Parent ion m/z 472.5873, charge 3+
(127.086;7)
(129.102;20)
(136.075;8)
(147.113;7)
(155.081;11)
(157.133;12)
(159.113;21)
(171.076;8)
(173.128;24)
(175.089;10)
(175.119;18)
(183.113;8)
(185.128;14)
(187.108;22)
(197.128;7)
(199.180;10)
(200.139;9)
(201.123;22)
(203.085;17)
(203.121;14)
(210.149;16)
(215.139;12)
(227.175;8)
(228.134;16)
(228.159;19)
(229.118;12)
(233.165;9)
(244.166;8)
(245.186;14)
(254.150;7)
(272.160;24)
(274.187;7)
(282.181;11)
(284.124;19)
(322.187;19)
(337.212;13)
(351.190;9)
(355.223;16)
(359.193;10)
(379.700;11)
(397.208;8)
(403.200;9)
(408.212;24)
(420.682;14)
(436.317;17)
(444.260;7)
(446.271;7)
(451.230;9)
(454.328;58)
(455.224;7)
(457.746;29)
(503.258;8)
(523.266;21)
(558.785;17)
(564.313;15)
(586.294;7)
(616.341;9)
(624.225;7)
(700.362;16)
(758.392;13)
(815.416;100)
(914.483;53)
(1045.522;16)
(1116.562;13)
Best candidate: VSLAMVGGHLEFR (99%)
PTMs: none | Precursor mass error: +0.7 ppm | Intensity explained: 56% | Cleavages seen: 11 of 12 | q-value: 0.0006 | Organism: Homo sapiens | Measured neutral mass: 1414.740 Da | Specificity: one end was not made by the enzyme
Annotated peaks:
(127.086;7) <n/a>
(129.102;20) <n/a>
(136.075;8) <n/a>
(147.113;7) <n/a>
(155.081;11) <n/a>
(157.133;12) <int. LA-CO>
(159.113;21) <a2>
(171.076;8) <n/a>
(173.128;24) <int. SL-CO>
(175.089;10) <int. AM-CO>
(175.119;18) <y1>
(183.113;8) <int. SL-H2O>
(185.128;14) <int. LA>
(187.108;22) <b2>
(197.128;7) <n/a>
(199.180;10) <n/a>
(200.139;9) <n/a>
(201.123;22) <int. SL>
(203.085;17) <int. AM>
(203.121;14) <n/a>
(210.149;16) <n/a>
(215.139;12) <n/a>
(227.175;8) <n/a>
(228.134;16) <n/a>
(228.159;19) <n/a>
(229.118;12) <n/a>
(233.165;9) <n/a>
(244.166;8) <n/a>
(245.186;14) <n/a>
(254.150;7) <int. SLA-H2O>
(272.160;24) <int. SLA>
(274.187;7) <n/a>
(282.181;11) <b3-H2O>
(284.124;19) <n/a>
(322.187;19) <y2>
(337.212;13) <n/a>
(351.190;9) <y5²⁺>
(355.223;16) <n/a>
(359.193;10) <n/a>
(379.700;11) <y6²⁺>
(397.208;8) <n/a>
(403.200;9) <int. SLAM>
(408.212;24) <y7²⁺>
(420.682;14) <n/a>
(436.317;17) <n/a>
(444.260;7) <n/a>
(446.271;7) <n/a>
(451.230;9) <y3>
(454.328;58) <n/a>
(455.224;7) <n/a>
(457.746;29) <y8²⁺>
(503.258;8) <n/a>
(523.266;21) <y9²⁺>
(558.785;17) <y10²⁺>
(564.313;15) <y4>
(586.294;7) <n/a>
(616.341;9) <n/a>
(624.225;7) <n/a>
(700.362;16) <n/a>
(758.392;13) <y6>
(815.416;100) <y7>
(914.483;53) <y8>
(1045.522;16) <y9>
(1116.562;13) <y10>

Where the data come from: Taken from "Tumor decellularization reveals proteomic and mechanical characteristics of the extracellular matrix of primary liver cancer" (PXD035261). Species of origin: Homo sapiens. Proteins were proteolysed with trypsin. Mass spectrometer: Orbitrap Fusion Lumos. Fragmentation method: HCD.